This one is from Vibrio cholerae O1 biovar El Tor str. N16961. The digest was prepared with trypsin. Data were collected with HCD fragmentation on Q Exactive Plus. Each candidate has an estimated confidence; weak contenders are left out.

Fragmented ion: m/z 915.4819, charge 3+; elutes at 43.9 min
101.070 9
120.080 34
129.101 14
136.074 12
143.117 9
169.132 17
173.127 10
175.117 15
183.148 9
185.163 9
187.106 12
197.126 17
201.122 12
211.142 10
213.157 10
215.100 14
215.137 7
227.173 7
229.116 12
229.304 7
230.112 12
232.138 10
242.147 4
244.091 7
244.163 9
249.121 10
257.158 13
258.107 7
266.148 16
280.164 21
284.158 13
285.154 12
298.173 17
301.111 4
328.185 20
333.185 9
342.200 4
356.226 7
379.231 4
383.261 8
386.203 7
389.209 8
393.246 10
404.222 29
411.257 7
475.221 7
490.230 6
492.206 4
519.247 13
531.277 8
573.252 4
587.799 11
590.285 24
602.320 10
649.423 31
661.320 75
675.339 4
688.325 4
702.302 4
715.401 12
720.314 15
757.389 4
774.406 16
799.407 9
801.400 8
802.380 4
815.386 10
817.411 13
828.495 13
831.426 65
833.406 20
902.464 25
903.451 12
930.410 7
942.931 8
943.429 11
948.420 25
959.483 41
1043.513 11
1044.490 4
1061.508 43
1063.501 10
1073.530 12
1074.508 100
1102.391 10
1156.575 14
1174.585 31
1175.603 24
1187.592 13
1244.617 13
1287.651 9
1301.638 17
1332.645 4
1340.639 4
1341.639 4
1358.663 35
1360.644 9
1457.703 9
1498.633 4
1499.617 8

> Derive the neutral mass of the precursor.
2743.424 Da; that is (m/z − 1.00728) times 3.

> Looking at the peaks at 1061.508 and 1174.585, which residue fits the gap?
The spacing of 113.077 matches leucine or isoleucine (L/I), whose residue mass is 113.084.

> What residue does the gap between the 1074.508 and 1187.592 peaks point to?
The peaks are 113.084 apart, matching leucine or isoleucine (L/I) with residue mass 113.084.

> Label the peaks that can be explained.
101.070 -> Imm-Q | 120.080 -> Imm-F | 175.117 -> y1 | 185.163 -> internal-VL-CO | 201.122 -> internal-EV-CO | 213.157 -> internal-VL | 227.173 -> internal-LI | 229.116 -> internal-EV | 230.112 -> internal-TQ | 232.138 -> y2 | 242.147 -> internal-AGI | 244.091 -> internal-QD | 249.121 -> b2 | 258.107 -> internal-AAD | 285.154 -> internal-GGGI | 301.111 -> internal-N(deam)GAG | 328.185 -> internal-VLD | 333.185 -> y3 | 342.200 -> internal-EVL | 383.261 -> internal-IIVG | 404.222 -> y4 | 492.206 -> b4 | 519.247 -> y5 | 573.252 -> y6-NH3 | 590.285 -> y6 | 661.320 -> y7 | 702.302 -> b6-H2O | 720.314 -> b6 | 774.406 -> y8 | 815.386 -> b7-H2O | 831.426 -> y9 | 833.406 -> b7 | 902.464 -> y10 | 930.410 -> b8-H2O | 948.420 -> b8 | 959.483 -> y11 | 1044.490 -> b9-NH3 | 1061.508 -> b9 | 1074.508 -> y12 | 1156.575 -> b10-H2O | 1174.585 -> b10 | 1175.603 -> y25-H2O++ | 1187.592 -> y13 | 1244.617 -> y14 | 1301.638 -> y15 | 1340.639 -> y16-H2O | 1341.639 -> y16-NH3 | 1358.663 -> y16

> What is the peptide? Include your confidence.
FTQDEVLDLIIVGGGIN(deam)GAGIAADATGR - very likely, 90%